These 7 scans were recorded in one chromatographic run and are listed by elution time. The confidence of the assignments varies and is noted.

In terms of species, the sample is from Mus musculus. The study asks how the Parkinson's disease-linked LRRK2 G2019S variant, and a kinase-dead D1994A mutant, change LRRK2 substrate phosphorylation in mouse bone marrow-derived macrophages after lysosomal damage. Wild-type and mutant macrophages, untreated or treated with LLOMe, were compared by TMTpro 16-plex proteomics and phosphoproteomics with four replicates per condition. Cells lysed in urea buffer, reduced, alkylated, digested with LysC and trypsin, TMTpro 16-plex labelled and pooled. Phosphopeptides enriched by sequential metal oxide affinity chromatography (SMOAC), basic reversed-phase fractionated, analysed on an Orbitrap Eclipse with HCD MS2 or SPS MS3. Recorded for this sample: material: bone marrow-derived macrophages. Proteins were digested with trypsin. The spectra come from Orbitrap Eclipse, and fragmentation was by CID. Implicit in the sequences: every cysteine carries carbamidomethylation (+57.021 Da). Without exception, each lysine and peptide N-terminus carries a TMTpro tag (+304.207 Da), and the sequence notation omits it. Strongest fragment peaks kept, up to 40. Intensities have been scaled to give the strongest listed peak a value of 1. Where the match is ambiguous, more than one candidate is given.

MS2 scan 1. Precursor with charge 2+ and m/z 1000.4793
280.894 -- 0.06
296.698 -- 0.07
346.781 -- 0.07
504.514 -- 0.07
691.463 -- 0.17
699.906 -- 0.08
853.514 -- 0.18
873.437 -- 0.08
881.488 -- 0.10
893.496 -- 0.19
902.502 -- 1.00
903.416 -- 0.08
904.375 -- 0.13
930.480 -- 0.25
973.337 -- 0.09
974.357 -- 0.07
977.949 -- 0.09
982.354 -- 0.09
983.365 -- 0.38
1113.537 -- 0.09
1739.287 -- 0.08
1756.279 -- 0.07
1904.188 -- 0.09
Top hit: none found
Measured neutral mass: 1998.944 Da

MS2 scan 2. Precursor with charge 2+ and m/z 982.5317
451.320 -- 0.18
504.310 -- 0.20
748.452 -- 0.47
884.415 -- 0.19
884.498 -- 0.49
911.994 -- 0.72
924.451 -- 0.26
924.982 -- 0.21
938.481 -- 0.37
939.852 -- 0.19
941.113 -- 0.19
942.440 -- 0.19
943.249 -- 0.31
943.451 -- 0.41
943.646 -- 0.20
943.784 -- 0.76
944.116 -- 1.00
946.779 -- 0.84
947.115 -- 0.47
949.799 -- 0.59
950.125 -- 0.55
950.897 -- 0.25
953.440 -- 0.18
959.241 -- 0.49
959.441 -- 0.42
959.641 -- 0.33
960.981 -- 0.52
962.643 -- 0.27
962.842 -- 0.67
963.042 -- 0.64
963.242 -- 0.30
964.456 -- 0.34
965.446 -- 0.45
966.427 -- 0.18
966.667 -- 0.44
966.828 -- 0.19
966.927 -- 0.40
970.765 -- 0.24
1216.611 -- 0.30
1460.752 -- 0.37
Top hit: AQPSQAAEEPAEK 0.60; other 0.40
Measured neutral mass: 1963.049 Da
Fragment ions: {"y(4)": 748.45, "y(11)": 1460.75, "b(9)": 1216.61, "b(2)": 504.31, "y(1)": 451.32}

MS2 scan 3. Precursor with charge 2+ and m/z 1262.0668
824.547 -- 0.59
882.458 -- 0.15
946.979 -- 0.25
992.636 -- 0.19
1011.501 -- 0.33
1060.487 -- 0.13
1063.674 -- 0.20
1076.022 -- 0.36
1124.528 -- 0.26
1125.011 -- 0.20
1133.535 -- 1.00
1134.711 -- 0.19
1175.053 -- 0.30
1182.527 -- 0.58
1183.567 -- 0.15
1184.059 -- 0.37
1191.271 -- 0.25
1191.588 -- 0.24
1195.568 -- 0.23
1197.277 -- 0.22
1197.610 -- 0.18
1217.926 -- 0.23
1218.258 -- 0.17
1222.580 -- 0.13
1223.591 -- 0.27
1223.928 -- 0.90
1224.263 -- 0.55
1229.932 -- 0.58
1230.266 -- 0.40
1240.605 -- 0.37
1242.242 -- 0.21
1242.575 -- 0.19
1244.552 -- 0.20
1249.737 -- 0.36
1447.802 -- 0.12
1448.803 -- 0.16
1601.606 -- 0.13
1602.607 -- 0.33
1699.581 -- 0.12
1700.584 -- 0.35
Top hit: none found
Measured neutral mass: 2522.119 Da

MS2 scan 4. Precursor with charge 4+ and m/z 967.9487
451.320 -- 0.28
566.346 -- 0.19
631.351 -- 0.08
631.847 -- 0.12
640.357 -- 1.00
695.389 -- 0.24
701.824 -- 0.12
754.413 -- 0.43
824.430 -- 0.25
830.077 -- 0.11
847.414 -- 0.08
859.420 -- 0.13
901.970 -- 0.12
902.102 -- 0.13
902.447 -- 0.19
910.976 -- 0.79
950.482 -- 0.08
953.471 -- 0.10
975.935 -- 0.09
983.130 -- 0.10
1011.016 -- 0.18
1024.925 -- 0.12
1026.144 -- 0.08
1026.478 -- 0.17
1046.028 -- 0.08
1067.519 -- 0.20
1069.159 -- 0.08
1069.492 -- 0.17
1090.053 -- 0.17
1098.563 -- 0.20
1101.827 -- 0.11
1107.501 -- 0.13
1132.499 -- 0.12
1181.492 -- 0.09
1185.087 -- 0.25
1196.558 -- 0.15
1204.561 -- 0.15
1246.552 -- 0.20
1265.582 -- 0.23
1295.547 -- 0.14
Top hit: unidentified
Measured neutral mass: 3867.766 Da

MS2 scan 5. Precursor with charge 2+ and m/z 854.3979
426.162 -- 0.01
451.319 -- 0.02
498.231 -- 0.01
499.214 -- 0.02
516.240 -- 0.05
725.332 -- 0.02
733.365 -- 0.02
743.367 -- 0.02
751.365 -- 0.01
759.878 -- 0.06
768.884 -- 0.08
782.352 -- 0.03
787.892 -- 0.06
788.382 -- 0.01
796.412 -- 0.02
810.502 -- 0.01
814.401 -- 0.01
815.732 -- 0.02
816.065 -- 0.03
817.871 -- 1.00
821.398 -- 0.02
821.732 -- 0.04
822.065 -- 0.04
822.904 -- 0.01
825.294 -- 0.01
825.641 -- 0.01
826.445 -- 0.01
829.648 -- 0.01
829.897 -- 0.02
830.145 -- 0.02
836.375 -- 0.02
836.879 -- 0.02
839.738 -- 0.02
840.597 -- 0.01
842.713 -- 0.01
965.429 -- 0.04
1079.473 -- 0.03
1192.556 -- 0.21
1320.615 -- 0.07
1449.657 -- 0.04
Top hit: GLS(ph)TADM(ox)T(ph)K 0.20; GLST(ph)ADM(ox)T(ph)K 0.05; other 0.75
The doubt is over which residue is modified.
Measured neutral mass: 1706.781 Da
Fragment ions for the leading candidate: {"y(5)": 965.43, "y(1)": 451.32, "y(4)-H3PO4": 796.41, "b(4)": 743.37, "b(5)": 814.40}

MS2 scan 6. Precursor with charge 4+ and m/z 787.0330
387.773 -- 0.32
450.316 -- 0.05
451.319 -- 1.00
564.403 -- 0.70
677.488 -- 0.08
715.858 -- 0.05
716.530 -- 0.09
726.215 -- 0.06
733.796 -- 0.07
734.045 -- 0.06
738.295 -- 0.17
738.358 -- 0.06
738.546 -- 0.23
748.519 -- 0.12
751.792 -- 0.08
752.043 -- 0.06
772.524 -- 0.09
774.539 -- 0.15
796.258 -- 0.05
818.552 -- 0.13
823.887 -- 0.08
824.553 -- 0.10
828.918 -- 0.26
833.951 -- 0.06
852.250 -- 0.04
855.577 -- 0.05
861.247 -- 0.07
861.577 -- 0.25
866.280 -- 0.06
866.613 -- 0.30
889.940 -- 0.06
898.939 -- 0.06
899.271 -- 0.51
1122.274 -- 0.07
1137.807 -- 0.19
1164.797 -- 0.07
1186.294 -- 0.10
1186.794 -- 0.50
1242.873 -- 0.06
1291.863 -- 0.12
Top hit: unidentified
Measured neutral mass: 3144.103 Da

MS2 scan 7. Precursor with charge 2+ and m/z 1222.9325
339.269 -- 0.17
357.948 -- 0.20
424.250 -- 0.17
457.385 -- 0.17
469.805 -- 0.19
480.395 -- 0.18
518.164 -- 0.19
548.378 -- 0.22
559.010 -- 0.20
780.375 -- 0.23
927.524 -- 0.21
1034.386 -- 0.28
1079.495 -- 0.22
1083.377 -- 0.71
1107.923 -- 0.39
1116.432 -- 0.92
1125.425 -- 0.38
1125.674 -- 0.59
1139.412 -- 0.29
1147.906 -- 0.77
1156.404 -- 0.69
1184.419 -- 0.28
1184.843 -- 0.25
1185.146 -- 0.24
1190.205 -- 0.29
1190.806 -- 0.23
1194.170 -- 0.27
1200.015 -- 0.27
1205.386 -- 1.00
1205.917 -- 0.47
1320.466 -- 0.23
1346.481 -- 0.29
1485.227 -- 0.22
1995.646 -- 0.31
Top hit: no confident match
Measured neutral mass: 2443.850 Da